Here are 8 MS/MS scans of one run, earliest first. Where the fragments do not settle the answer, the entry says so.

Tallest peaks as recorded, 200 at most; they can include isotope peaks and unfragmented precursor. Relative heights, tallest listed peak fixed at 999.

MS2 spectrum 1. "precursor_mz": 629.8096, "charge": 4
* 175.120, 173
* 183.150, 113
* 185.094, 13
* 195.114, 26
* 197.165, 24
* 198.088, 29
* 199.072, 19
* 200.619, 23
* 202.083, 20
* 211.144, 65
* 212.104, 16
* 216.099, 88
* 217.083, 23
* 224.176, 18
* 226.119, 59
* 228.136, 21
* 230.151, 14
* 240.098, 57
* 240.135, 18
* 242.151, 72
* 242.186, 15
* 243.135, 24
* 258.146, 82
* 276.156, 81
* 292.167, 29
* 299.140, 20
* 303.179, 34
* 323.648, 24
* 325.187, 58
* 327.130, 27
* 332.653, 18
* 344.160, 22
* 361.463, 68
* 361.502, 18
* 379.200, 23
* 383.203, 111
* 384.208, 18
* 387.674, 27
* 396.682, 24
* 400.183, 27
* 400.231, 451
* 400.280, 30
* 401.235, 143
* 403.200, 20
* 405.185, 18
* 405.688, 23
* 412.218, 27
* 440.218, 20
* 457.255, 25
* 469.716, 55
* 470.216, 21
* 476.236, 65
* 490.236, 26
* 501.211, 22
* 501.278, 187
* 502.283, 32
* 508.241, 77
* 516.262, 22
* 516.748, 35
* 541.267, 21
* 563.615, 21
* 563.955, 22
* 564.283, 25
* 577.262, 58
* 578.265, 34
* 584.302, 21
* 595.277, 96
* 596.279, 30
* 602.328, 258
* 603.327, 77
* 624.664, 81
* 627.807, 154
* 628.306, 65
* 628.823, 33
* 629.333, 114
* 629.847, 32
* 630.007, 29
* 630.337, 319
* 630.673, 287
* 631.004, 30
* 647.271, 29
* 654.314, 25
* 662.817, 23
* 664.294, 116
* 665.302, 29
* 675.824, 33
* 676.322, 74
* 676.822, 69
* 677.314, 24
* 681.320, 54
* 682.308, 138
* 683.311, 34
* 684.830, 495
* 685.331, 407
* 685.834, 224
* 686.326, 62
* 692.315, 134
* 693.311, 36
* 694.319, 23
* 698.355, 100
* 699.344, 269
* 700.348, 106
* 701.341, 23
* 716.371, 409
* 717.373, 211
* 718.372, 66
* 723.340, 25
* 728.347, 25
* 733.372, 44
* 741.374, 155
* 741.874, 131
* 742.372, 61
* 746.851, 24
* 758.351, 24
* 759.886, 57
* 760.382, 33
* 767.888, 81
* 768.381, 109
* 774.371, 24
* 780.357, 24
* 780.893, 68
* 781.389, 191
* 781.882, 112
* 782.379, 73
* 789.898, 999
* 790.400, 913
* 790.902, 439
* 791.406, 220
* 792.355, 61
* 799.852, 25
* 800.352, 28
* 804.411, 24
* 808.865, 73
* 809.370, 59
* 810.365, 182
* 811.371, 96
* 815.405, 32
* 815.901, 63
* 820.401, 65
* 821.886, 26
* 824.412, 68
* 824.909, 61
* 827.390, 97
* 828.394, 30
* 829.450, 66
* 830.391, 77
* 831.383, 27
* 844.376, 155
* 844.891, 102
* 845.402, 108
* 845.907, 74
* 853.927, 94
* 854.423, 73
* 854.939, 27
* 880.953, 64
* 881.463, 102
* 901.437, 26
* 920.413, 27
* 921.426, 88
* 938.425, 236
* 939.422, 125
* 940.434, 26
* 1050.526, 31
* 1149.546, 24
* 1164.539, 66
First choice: not identified

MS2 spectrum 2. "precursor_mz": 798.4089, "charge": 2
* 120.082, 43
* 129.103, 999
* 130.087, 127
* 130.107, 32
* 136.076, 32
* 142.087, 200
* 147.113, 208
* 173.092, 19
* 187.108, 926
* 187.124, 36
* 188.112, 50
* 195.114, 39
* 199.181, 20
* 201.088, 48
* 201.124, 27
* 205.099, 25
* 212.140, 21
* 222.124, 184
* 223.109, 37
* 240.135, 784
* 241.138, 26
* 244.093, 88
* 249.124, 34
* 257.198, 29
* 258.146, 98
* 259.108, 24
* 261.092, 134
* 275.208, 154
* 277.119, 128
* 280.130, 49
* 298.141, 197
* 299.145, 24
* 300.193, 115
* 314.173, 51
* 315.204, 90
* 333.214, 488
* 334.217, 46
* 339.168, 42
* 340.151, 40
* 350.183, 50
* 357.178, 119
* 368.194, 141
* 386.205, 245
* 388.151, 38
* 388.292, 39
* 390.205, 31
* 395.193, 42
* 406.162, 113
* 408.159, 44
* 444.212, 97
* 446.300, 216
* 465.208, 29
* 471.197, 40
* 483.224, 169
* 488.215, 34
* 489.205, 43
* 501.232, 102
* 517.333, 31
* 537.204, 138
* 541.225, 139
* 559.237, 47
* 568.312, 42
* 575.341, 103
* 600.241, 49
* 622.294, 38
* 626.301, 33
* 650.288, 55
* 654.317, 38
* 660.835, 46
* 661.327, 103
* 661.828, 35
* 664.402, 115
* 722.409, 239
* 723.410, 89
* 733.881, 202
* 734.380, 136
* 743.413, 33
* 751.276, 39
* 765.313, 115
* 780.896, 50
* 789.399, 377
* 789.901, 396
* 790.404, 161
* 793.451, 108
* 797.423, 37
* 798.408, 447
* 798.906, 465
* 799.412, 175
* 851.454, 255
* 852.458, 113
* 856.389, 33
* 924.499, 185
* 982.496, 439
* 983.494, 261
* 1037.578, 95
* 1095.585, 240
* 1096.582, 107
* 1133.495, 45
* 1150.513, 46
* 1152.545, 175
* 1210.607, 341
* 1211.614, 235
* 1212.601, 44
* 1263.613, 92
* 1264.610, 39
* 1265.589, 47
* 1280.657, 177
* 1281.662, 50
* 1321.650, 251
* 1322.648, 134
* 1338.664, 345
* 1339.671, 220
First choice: EKQDLMEFEIK[+58.0055]K - 0.75 / another sequence or form - 0.25
Peaks accounted for:
m/z 120.08: F immonium
m/z 129.10: y1-H2O
m/z 130.09: y1-NH3
m/z 130.11: y1-H2O+i
m/z 147.11: y1
m/z 240.14: b2-H2O
m/z 241.14: b2-H2O+i
m/z 244.09: internal-QD
m/z 249.12: internal-EF-CO
m/z 258.15: b2
m/z 259.11: internal-EF-H2O
m/z 261.09: internal-ME
m/z 277.12: internal-EF
m/z 300.19: internal-IK[+58.0055]
m/z 315.20: y2-H2O
m/z 333.21: y2
m/z 334.22: y2+i
m/z 357.18: internal-QDL
m/z 368.19: b3-H2O
m/z 386.21: b3
m/z 388.15: internal-EFE-H2O
m/z 390.21: internal-FEI
m/z 406.16: internal-EFE
m/z 408.16: internal-MEF
m/z 446.30: y3
m/z 483.22: b4-H2O
m/z 489.21: internal-DLME
m/z 501.23: b4
m/z 537.20: internal-MEFE
m/z 575.34: y4
m/z 660.84: y10-H2O(2+)
m/z 661.33: y10-NH3(2+)
m/z 661.83: y10-NH3(2+)+i
m/z 722.41: y5
m/z 723.41: y5+i
m/z 733.88: y11(2+)
m/z 734.38: y11(2+)+i
m/z 789.40: p-H2O(2+)
m/z 789.90: p-H2O(2+)+i
m/z 790.40: p-H2O(2+)+2i
m/z 798.41: p(2+)
m/z 798.91: p(2+)+i
m/z 799.41: p(2+)+2i
m/z 851.45: y6
m/z 852.46: y6+i
m/z 856.39: b7-H2O
m/z 982.50: y7
m/z 983.49: y7+i
m/z 1095.59: y8
m/z 1096.58: y8+i
m/z 1133.50: b9-NH3
m/z 1150.51: b9
m/z 1210.61: y9
m/z 1211.61: y9+i
m/z 1321.65: y10-NH3
m/z 1322.65: y10-NH3+i
m/z 1338.66: y10
m/z 1339.67: y10+i

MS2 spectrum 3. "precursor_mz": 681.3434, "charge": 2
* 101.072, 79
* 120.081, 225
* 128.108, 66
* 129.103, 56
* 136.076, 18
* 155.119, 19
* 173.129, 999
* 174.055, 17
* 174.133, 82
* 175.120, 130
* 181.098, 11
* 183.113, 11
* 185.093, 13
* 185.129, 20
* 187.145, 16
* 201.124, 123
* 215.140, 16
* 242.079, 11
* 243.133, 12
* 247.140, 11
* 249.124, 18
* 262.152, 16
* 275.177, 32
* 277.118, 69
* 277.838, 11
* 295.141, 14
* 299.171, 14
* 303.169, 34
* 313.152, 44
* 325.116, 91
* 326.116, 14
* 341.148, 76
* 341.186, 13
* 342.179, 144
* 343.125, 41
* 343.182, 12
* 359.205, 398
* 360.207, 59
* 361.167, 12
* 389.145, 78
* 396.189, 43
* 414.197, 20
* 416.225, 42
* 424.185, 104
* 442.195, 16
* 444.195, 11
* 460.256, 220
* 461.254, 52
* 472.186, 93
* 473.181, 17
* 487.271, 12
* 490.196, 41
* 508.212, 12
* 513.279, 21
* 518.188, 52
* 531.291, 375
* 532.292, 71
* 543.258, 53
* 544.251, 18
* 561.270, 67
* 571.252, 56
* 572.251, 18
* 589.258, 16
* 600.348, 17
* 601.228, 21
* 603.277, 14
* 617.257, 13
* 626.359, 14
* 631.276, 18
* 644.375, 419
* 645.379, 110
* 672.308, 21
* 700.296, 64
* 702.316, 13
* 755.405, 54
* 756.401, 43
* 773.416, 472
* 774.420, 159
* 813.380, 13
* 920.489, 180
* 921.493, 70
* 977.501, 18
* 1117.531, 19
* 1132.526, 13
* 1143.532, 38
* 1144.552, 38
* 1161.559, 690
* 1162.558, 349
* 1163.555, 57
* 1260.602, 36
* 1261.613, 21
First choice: TVD[-18.0106]SGFELATPSR - 0.85 / TVDS[-18.0106]GFELATPSR - 0.05
The fragments leave the site open.
PTMs: dehydration on D3; Explained intensity: 82%; Bond coverage: 10 of 12; Protein match: PH domain-containing protein DDB_G0275795 (DDB_G0275795, Q1ZXL0); Taxon: Dictyostelium discoideum
Peaks accounted for, assuming the first:
m/z 120.08: F immonium
m/z 173.13: a2
m/z 174.13: a2+i
m/z 175.12: y1
m/z 183.11: b2-H2O
m/z 185.09: internal-PS
m/z 185.13: internal-LA
m/z 201.12: b2
m/z 215.14: internal-EL-CO
m/z 242.08: internal-D[-18.0106]SG
m/z 243.13: internal-EL
m/z 249.12: internal-FE-CO
m/z 262.15: y2
m/z 277.12: internal-FE
m/z 341.15: internal-VD[-18.0106]SG
m/z 342.18: y3-NH3
m/z 343.18: y3-NH3+i
m/z 359.21: y3
m/z 360.21: y3+i
m/z 389.15: internal-D[-18.0106]SGF
m/z 414.20: a5
m/z 424.19: b5-H2O
m/z 442.20: b5
m/z 460.26: y4
m/z 513.28: y5-H2O
m/z 531.29: y5
m/z 532.29: y5+i
m/z 561.27: a6
m/z 571.25: b6-H2O
m/z 572.25: b6-H2O+i
m/z 589.26: b6
m/z 626.36: y6-H2O
m/z 644.38: y6
m/z 645.38: y6+i
m/z 700.30: b7-H2O
m/z 755.41: y7-H2O
m/z 773.42: y7
m/z 774.42: y7+i
m/z 813.38: b8-H2O
m/z 920.49: y8
m/z 921.49: y8+i
m/z 977.50: y9
m/z 1161.56: y11
m/z 1162.56: y11+i
m/z 1163.56: y11+2i

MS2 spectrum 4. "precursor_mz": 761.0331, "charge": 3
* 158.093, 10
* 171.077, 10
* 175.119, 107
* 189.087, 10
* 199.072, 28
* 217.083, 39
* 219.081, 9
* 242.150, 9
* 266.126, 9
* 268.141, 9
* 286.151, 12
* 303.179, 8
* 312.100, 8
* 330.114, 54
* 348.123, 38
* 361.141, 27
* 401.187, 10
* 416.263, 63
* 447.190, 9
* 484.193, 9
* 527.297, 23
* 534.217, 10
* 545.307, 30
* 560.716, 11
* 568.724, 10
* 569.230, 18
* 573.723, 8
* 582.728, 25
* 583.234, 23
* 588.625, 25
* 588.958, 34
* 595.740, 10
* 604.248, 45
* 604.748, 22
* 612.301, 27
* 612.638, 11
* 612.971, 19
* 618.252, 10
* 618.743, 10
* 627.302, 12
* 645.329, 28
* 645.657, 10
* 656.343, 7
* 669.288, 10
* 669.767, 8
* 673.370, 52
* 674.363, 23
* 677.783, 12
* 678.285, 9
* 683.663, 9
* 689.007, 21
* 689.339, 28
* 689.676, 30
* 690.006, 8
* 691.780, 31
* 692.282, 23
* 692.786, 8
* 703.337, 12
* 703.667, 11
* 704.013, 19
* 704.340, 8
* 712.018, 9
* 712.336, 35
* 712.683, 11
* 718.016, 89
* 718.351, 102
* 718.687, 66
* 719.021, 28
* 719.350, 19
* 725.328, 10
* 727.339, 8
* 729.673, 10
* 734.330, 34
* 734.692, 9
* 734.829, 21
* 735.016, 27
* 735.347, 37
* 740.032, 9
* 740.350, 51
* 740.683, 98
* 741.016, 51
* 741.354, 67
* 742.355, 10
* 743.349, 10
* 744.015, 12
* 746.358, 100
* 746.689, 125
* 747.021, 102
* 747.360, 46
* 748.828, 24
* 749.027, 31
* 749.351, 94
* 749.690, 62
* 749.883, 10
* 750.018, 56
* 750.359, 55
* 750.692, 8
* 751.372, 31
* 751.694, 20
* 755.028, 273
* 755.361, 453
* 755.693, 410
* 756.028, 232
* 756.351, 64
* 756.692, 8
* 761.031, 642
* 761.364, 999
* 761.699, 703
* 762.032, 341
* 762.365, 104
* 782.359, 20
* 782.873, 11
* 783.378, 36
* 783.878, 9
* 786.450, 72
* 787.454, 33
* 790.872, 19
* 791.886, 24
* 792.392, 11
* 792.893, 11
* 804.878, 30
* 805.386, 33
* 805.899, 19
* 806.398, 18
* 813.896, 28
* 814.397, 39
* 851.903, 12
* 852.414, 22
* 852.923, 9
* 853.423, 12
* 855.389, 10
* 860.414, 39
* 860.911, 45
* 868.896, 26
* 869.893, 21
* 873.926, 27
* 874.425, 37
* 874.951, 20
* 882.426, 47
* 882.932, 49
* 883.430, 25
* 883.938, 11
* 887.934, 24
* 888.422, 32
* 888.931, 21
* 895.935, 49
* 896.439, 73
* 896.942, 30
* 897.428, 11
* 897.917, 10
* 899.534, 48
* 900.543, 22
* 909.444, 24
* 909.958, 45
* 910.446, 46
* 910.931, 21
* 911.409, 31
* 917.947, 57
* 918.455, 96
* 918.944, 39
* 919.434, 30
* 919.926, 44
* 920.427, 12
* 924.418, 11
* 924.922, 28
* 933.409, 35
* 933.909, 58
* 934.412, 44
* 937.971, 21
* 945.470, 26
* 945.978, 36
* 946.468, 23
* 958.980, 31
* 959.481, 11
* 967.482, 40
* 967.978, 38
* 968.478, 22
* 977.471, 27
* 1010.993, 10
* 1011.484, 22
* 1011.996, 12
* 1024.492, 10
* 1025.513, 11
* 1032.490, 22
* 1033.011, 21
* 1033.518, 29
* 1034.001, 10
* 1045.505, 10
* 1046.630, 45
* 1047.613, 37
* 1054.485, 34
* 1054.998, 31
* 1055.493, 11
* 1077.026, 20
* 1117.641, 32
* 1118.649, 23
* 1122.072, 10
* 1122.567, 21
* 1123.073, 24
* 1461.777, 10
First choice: unknown

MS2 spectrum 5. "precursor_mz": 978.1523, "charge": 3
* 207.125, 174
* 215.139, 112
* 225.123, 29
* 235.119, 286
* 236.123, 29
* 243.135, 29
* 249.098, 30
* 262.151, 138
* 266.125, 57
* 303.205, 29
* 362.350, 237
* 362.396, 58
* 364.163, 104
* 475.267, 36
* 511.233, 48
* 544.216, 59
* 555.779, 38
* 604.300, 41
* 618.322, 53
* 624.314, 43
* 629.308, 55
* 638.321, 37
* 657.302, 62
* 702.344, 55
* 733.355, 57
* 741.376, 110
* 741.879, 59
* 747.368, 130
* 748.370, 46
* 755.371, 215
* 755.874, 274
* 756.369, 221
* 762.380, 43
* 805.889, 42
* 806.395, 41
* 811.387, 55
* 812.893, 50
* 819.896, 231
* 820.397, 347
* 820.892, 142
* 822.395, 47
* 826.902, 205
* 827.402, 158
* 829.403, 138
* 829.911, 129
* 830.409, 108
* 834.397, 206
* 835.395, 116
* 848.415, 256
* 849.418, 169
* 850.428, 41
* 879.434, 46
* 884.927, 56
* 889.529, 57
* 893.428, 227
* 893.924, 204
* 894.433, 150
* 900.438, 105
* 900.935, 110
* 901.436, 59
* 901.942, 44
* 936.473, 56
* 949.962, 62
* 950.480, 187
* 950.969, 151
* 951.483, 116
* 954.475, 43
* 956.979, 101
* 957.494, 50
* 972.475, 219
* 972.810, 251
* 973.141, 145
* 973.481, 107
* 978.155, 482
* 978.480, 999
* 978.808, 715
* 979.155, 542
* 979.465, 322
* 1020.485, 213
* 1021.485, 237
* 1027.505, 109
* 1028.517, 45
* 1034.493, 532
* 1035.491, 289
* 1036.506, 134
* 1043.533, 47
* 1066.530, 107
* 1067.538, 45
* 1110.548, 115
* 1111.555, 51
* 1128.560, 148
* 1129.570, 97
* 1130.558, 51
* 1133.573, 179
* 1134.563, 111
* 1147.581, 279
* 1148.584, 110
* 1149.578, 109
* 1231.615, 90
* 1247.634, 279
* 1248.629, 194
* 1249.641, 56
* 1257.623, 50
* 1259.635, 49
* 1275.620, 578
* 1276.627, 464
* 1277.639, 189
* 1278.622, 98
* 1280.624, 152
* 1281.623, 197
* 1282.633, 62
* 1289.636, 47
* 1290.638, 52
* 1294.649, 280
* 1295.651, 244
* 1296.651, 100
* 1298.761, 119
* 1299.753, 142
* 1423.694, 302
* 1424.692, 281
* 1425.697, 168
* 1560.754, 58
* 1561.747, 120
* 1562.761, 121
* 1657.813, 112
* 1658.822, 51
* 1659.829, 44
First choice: ELESSRPVETFPHEFLWTEE[+14.0157]VNSR - 0.65 / ELESSRPVETFPHEFLWTE[+14.0157]EVNSR - 0.20 / another sequence or form - 0.15
The fragments leave the site open.
Protein match: PH domain-containing protein DDB_G0275795 (DDB_G0275795, Q1ZXL0); Taxon: Dictyostelium discoideum
Peaks accounted for, assuming the first:
m/z 207.13: internal-PH-CO
m/z 215.14: a2
m/z 225.12: b2-H2O
m/z 235.12: internal-PH
m/z 236.12: internal-PH+i
m/z 243.14: b2
m/z 262.15: y2
m/z 364.16: internal-PHE
m/z 475.27: y4
m/z 511.23: internal-FPHE
m/z 555.78: b10-H2O(2+)
m/z 618.32: y5
m/z 624.31: internal-PHEFL
m/z 629.31: b11-H2O(2+)
m/z 638.32: b11(2+)
m/z 702.34: b6
m/z 747.37: y6
m/z 748.37: y6+i
m/z 755.37: b13(2+)
m/z 755.87: b13(2+)+i
m/z 756.37: b13(2+)+2i
m/z 811.39: b14-NH3(2+)
m/z 819.90: b14(2+)
m/z 820.40: y13-H2O(2+)
m/z 820.89: y13-H2O(2+)+i
m/z 829.40: y13(2+)
m/z 829.91: y13(2+)+i
m/z 830.41: y13(2+)+2i
m/z 848.42: y7
m/z 849.42: y7+i
m/z 850.43: y7+2i
m/z 884.93: b15-NH3(2+)
m/z 893.43: b15(2+)
m/z 893.92: b15(2+)+i
m/z 894.43: b15(2+)+2i
m/z 949.96: b16(2+)
m/z 972.48: p-NH3(3+)
m/z 972.81: p-NH3(3+)+i
m/z 973.14: p-NH3(3+)+2i
m/z 973.48: p-NH3(3+)+3i
m/z 1027.51: b9
m/z 1028.52: b9+i
m/z 1034.49: y8
m/z 1035.49: y8+i
m/z 1110.55: b10-H2O
m/z 1111.56: b10-H2O+i
m/z 1128.56: b10
m/z 1129.57: b10+i
m/z 1130.56: y9-NH3
m/z 1147.58: y9
m/z 1148.58: y9+i
m/z 1149.58: y9+2i
m/z 1247.63: a11
m/z 1248.63: a11+i
m/z 1249.64: a11+2i
m/z 1257.62: b11-H2O
m/z 1275.62: b11
m/z 1276.63: b11+i
m/z 1277.64: b11+2i
m/z 1294.65: y10
m/z 1295.65: y10+i
m/z 1296.65: y10+2i
m/z 1423.69: y11
m/z 1424.69: y11+i
m/z 1425.70: y11+2i
m/z 1560.75: y12
m/z 1657.81: y13
m/z 1658.82: y13+i
m/z 1659.83: y13+2i

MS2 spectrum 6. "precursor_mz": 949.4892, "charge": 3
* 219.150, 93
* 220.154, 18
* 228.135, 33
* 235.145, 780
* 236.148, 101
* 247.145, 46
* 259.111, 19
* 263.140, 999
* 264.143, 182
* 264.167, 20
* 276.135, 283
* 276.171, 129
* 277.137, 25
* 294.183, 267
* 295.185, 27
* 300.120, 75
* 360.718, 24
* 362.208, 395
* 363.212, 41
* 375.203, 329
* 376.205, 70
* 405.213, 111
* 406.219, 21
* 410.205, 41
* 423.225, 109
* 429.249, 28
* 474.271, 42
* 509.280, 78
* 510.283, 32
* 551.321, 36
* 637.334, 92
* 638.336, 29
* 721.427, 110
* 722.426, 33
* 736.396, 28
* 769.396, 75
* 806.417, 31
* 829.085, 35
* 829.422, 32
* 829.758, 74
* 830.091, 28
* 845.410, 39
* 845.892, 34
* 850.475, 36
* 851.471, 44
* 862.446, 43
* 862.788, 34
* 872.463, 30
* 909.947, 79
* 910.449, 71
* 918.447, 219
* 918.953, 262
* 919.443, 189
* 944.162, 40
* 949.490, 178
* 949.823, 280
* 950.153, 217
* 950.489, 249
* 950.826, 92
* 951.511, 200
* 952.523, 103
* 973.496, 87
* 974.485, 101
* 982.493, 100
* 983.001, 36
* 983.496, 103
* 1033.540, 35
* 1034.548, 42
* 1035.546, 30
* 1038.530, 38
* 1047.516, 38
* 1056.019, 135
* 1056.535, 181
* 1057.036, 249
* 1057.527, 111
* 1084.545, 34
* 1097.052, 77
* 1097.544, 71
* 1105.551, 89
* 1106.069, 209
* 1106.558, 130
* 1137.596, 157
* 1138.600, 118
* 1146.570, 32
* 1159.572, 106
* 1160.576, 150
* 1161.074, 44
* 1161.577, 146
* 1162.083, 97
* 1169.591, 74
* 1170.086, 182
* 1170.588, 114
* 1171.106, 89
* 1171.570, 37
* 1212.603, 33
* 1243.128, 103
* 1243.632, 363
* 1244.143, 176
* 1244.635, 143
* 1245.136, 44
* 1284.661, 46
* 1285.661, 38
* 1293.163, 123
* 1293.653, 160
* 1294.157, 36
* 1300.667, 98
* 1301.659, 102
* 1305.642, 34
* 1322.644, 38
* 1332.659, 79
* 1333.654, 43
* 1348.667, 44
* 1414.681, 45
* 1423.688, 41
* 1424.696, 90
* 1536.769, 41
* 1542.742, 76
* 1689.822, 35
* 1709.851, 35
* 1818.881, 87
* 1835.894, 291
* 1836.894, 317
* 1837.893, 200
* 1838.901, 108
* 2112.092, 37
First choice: no confident match

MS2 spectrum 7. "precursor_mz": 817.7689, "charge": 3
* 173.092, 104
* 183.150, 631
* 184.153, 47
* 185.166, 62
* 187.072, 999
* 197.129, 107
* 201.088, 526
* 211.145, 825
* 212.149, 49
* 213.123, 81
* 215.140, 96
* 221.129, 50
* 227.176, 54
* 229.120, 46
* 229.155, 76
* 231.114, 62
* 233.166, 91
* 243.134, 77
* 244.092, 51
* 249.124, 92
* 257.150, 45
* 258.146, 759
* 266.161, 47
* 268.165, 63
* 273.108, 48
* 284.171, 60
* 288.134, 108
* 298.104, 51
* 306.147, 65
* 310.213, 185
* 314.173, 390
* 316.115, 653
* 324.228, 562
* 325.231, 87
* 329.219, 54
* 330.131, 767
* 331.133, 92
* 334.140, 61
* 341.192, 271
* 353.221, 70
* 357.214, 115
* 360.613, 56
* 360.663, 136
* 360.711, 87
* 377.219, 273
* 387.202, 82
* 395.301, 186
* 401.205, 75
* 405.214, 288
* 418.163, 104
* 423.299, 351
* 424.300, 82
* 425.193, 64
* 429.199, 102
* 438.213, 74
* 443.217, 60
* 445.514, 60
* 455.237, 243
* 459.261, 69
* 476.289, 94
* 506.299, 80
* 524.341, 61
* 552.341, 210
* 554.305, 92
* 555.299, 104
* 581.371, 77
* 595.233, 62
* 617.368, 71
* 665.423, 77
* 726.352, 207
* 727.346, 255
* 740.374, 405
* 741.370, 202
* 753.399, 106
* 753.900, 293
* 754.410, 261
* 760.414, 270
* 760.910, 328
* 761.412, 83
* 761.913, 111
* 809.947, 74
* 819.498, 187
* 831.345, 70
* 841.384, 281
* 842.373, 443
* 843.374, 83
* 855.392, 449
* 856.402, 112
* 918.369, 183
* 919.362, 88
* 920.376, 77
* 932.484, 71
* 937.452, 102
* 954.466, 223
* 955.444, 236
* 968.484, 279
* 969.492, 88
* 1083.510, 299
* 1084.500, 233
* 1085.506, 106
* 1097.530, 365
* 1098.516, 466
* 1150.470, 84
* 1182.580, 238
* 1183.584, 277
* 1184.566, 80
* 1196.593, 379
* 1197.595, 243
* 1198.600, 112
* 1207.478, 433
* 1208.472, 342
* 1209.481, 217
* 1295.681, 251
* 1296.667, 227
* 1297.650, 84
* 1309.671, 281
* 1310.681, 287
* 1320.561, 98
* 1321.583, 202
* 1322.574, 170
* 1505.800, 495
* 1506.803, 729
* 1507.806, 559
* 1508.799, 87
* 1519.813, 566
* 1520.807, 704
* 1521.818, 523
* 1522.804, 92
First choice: no reliable match

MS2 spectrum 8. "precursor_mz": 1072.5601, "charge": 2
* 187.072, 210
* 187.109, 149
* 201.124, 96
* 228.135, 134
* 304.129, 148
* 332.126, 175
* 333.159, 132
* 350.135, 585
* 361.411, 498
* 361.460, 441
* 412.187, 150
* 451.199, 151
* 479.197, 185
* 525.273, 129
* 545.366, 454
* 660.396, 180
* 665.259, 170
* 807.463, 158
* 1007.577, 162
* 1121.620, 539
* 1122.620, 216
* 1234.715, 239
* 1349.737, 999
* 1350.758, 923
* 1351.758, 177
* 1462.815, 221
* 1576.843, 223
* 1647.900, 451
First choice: EGYFANIDINSLFDK[+58.0055]VIK - 0.65 / EGYFANIDINSLFDKVIK[+58.0055] - 0.10 / another sequence or form - 0.25
The fragments leave the site open.
Peaks accounted for, assuming the first:
m/z 187.07: b2
m/z 201.12: internal-SL
m/z 228.14: internal-NI
m/z 332.13: b3-H2O
m/z 333.16: internal-FAN
m/z 350.14: b3
m/z 479.20: b4-H2O
m/z 545.37: y4
m/z 660.40: y5
m/z 665.26: b6-NH3
m/z 807.46: y6
m/z 1007.58: y8
m/z 1121.62: y9
m/z 1122.62: y9+i
m/z 1234.72: y10
m/z 1349.74: y11
m/z 1462.82: y12
m/z 1576.84: y13
m/z 1647.90: y14

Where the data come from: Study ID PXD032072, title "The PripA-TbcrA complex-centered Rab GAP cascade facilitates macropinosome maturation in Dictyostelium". The origin of the sample is Dictyostelium discoideum. The study identifies the PripA-TbcrA complex acting as a Rab GAP cascade during macropinosome maturation in Dictyostelium. Proteins bound to PripA-GFP were pulled down with anti-GFP beads, separated by SDS-PAGE, and each lane was cut into three slices for LC-MS/MS. Proteins were proteolysed with trypsin. The instrument in this experiment was Q Exactive; ions were fragmented by HCD.